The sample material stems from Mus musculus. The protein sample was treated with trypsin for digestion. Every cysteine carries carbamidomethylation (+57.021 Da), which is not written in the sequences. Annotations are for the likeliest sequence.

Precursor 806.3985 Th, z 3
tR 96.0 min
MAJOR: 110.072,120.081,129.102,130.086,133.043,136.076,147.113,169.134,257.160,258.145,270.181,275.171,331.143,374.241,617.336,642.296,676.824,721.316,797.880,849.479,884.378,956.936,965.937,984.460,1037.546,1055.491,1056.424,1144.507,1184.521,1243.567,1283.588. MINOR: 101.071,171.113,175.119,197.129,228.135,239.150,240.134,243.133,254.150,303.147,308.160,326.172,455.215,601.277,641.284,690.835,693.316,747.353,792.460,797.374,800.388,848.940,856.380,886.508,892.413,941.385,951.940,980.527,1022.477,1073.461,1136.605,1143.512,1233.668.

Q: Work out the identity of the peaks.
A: y1 147.113 | y2 275.171 | y3 374.241 | y7 792.460 | y8 849.479 | y9 980.527 | y10 1037.546 | y11 1136.605 | y12 1233.668 | y12²⁺ 617.336 | y16²⁺ 848.940 | b3 326.172 | b4 455.215 | b6 721.316 | b7 884.378 | b9 1056.424 | b10 1184.521 | b11²⁺ 641.284 | b12²⁺ 690.835 | b17²⁺ 892.413 | b18²⁺ 965.937 | b19²⁺ 1022.477 | y1-H2O 129.102 | y1-NH3 130.086 | y2-H2O 257.160 | y2-NH3 258.145 | b3-H2O 308.160 | b18-H2O²⁺ 956.936 | a6 693.316 | a7 856.380 | precursor-H2O³⁺ 800.388 | PV-CO internal 169.134 | PV internal 197.129 | VQ internal 228.135 | LE internal 243.133 | PVG internal 254.150 | immonium Q 101.071 | immonium H 110.072 | immonium F 120.081 | immonium Y 136.076

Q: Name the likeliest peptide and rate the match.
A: (-17.03)-QTLEEHYGDKPVGMGGTFIVQK
Probability correct: 99%

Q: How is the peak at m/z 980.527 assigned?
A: The peak at m/z 980.527 belongs to y9, i.e. the last 9 residues (MGGTFIVQK), charge 1+.